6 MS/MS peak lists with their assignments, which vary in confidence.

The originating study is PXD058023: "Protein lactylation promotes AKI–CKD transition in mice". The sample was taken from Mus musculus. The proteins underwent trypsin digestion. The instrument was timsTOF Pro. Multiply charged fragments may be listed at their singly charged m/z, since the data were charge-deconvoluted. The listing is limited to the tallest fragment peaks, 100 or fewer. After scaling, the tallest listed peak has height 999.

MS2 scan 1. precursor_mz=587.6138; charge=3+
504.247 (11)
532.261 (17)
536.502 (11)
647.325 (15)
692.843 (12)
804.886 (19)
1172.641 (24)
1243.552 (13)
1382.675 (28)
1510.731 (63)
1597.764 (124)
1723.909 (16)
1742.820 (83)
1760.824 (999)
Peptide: YSQKEDK(lac)YEEEIK - 20%; else YSQK(lac)EDKYEEEIK - 15%
Positional isomers that this scan does not fully resolve.
Fragment ions for the leading candidate:
| m/z | ion |
|---|---|
| 647.33 | y5 |
| 1382.68 | y10 |
| 1510.73 | y11 +Q |
| 504.25 | y11 3+ |
| 1597.76 | y12 +S |
| 1243.55 | b9 |
| 1760.82 | parent |

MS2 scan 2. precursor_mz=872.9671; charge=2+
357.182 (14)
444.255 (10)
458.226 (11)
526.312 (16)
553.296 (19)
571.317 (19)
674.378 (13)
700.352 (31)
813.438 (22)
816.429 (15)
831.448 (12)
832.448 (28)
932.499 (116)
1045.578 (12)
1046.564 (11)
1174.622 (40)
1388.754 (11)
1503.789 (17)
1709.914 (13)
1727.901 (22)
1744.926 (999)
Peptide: IQDTIEITGTFK(hib)HR - 90%
Mass error: +2.3 ppm
Matched intensity: 93%
Bonds covered: 9 of 13
Protein's organism: Mus musculus
Fragment ions:
| m/z | ion |
|---|---|
| 526.31 | y3 +K(hib)HR |
| 831.45 | y6 +GTF |
| 932.50 | y7 +T |
| 1045.58 | y8 +I |
| 1174.62 | y9 +E |
| 1388.75 | y11 +TI |
| 1503.79 | y12 +D |
| 816.43 | y13 2+ +Q |
| 357.18 | b3 +IQD |
| 458.23 | b4 +T |
| 571.32 | b5 +I |
| 700.35 | b6 +E |
| 813.44 | b7 +I |
| 553.30 | b5-H2O |
| 1744.93 | parent |

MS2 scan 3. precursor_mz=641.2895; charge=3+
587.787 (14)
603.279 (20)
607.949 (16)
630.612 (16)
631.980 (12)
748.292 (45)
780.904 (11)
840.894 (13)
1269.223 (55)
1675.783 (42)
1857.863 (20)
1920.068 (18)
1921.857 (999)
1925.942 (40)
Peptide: DMDELK(hib)KEVSM(ox)DDHK - 20%; else DMDELKK(hib)EVSM(ox)DDHK - 15%
Positional isomers that this scan does not fully resolve.
Fragment ions for the leading candidate:
| m/z | ion |
|---|---|
| 748.29 | y6 |
| 1675.78 | y13 |
| 587.79 | b9 2+ |
| 1921.86 | parent |

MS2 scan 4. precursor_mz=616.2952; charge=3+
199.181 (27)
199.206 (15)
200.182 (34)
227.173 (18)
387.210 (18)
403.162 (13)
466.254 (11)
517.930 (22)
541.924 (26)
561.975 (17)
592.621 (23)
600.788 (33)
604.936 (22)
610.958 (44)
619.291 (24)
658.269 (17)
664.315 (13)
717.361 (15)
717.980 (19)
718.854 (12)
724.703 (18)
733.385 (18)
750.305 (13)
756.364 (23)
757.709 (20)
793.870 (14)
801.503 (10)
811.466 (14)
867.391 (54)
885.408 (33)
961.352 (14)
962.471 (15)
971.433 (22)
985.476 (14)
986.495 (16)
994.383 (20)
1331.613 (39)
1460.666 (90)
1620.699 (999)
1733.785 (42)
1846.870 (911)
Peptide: LIC(cam)EM(ox)K(lac)VEEQHTNK - 85%
Mass error: +2.0 ppm
Matched intensity: 81%
Bonds covered: 7 of 13
Protein's organism: Mus musculus
Fragment ions:
| m/z | ion |
|---|---|
| 756.36 | y6 |
| 885.41 | y7 +E |
| 1331.61 | y10 +M(ox)K(lac)V |
| 1460.67 | y11 +E |
| 1620.70 | y12 +C(cam) |
| 1733.79 | y13 +I |
| 867.39 | y13 2+ |
| 227.17 | b2 +LI |
| 387.21 | b3 +C(cam) |
| 962.47 | b7 |
| 793.87 | b12 2+ |
| 199.18 | a2 |
| 1846.87 | parent |
| 403.16 | internal IC(cam)E |

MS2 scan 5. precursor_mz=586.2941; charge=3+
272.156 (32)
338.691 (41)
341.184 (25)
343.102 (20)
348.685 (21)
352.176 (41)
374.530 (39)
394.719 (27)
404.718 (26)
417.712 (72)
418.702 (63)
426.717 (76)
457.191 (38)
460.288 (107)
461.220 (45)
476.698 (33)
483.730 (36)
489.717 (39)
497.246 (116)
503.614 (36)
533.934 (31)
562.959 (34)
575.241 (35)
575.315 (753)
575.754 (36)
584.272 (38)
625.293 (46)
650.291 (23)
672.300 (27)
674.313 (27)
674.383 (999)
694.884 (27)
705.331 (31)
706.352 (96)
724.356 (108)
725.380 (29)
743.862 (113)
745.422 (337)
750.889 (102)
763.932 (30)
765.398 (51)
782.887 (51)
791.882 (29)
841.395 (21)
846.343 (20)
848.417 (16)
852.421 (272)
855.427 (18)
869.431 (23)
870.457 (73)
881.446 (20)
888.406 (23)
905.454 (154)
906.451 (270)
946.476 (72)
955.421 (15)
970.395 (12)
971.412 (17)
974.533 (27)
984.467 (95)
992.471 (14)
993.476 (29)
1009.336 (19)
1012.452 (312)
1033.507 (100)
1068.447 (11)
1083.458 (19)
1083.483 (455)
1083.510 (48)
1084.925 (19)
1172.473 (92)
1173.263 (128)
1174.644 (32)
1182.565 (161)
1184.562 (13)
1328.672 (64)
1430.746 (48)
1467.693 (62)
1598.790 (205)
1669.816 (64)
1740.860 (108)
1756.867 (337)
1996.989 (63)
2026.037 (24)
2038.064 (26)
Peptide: SALEHSVQC(cam)AVDVK(cm)R - 70%
Fragment ions:
| m/z | ion |
|---|---|
| 460.29 | y3 +VK(cm)R |
| 575.32 | y4 +D |
| 674.38 | y5 +V |
| 745.42 | y6 +A |
| 905.45 | y7 +C(cam) |
| 1033.51 | y8 +Q |
| 1598.79 | y13 |
| 1669.82 | y14 +A |
| 272.16 | b3 +SAL |
| 625.29 | b6 +EHS |
| 724.36 | b7 +V |
| 852.42 | b8 +Q |
| 426.72 | b8 2+ |
| 1012.45 | b9 +C(cam) |
| 1083.48 | b10 +A |
| 1182.57 | b11 +V |
| 791.88 | b14 2+ +DVK(cm) |
| 1467.69 | y12-H2O |
| 706.35 | b7-H2O |
| 417.71 | b8-H2O 2+ |
| 782.89 | b14-H2O 2+ |
| 1756.87 | parent |

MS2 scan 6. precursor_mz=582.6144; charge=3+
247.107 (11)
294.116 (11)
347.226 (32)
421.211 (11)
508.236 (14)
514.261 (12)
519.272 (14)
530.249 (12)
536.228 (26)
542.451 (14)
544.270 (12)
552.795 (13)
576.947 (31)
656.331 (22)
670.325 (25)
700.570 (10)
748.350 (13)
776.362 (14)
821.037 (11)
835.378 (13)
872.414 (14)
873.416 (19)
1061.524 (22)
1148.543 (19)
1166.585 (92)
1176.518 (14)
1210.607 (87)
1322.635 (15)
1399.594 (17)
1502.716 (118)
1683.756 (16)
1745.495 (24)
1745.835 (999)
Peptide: DKYEPAAVSEHGDK(lac)K - 85%
Mass error: -3.1 ppm
Matched intensity: 25%
Bonds covered: 8 of 14
Protein's organism: Mus musculus
Fragment ions:
| m/z | ion |
|---|---|
| 347.23 | y2 +K(lac)K |
| 519.27 | y4 +GD |
| 656.33 | y5 +H |
| 872.41 | y7 +SE |
| 1210.61 | y11 |
| 670.33 | y12 2+ +E |
| 1502.72 | y13 +Y |
| 544.27 | y14 3+ +K |
| 536.23 | b4 |
| 1399.59 | b13 |
| 1322.64 | y12-NH3 |
| 508.24 | a4 |
| 576.95 | parent-NH3 3+ |
| 873.42 | parent 2+ |